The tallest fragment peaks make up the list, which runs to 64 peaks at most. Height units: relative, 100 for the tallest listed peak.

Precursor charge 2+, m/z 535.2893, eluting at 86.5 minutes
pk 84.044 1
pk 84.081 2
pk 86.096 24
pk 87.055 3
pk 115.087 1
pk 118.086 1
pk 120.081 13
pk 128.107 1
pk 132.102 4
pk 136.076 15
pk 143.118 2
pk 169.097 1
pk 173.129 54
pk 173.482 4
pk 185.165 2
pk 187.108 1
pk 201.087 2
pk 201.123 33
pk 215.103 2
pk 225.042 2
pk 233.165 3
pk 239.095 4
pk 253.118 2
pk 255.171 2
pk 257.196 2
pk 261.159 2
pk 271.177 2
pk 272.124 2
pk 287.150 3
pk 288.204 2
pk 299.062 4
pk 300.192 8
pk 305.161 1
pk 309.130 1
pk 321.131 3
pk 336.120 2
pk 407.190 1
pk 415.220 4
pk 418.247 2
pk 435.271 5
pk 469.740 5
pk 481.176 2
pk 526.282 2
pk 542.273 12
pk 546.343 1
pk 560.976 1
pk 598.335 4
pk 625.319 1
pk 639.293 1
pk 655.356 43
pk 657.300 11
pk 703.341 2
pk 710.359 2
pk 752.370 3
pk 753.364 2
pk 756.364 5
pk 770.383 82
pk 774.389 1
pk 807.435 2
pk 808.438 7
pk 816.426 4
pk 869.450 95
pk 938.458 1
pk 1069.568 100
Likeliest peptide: SLVDGYFRL
Confidence: 0.99
Modified residues: none | Elemental formula: C50H76N12O14 | Explained intensity: 83% | Bonds covered: 7 of 8 | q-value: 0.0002 | Order taken from the database: S1-L2
Fragment matches: 86.10 (immonium L/I), 120.08 (immonium F), 132.10 (y1), 136.08 (immonium Y), 173.13 (a2), 187.11 (internal VD-28), 201.12 (b2), 215.10 (internal VD), 271.18 (y2-17), 272.12 (internal VDG), 288.20 (y2), 300.19 (b3), 336.12 (internal DGY), 415.22 (b4), 418.25 (y3-17), 435.27 (y3), 469.74 (b8(2+)), 526.28 (prec-18(2+)), 598.34 (y4), 655.36 (y5), 752.37 (y6-18), 770.38 (y6), 869.45 (y7), 1069.57 (prec)

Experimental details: The sample derives from Homo sapiens. Sample details: run type: fraction series; strain: SK-N-MC expressing HLA-A*02:01; material: cells; health: Ewing sarcoma; treatment: untreated; extract: HLA class I peptides (bb7.2 immunoprecipitation); fraction: 4. The peptides went into the measurement without being digested by a protease. MS/MS acquired on Orbitrap Fusion.